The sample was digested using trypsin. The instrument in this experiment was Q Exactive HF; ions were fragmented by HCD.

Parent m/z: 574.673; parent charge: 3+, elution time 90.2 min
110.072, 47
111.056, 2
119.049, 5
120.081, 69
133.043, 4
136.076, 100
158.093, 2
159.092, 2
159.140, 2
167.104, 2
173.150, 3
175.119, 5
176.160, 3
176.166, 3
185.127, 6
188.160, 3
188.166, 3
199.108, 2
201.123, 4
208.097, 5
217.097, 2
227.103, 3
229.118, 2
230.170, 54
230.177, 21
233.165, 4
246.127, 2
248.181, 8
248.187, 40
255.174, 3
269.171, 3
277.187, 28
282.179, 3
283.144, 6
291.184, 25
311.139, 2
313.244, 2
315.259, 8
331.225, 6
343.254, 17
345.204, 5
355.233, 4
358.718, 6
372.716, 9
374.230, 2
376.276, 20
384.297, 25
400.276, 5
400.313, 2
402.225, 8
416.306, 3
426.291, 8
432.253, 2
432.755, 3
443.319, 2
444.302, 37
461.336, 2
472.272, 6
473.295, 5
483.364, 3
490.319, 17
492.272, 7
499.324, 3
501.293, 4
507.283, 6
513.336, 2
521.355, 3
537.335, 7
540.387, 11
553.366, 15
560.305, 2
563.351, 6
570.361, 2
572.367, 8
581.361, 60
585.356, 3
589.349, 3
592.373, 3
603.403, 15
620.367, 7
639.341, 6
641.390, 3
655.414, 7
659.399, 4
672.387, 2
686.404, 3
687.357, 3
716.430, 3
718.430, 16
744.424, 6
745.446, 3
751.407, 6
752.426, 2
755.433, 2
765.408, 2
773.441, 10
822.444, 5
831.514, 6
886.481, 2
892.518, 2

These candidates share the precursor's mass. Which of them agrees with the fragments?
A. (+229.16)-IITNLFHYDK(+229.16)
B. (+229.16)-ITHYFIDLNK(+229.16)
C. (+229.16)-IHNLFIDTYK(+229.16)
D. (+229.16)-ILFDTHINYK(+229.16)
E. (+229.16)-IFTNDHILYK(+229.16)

Choice B ((+229.16)-ITHYFIDLNK(+229.16)).

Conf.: secure
Peaks accounted for: {"110.072": "imm. H", "120.081": "imm. F", "136.076": "imm. Y", "201.123": "internal ID-CO", "229.118": "internal ID", "230.170": "cleaved tag", "282.179": "b(3)-H2O++", "283.144": "internal YF-CO", "291.184": "b(3)++", "311.139": "internal YF", "315.259": "a(1)", "343.254": "b(1)", "372.716": "b(4)++", "376.276": "y(1)", "416.306": "a(2)", "426.291": "b(2)-H2O", "444.302": "b(2)", "473.295": "y(2)-NH3", "490.319": "y(2)", "553.366": "a(3)", "560.305": "b(7)++", "563.351": "b(3)-H2O", "581.361": "b(3)", "603.403": "y(3)", "716.430": "a(4)", "718.430": "y(4)", "744.424": "b(4)", "831.514": "y(5)"}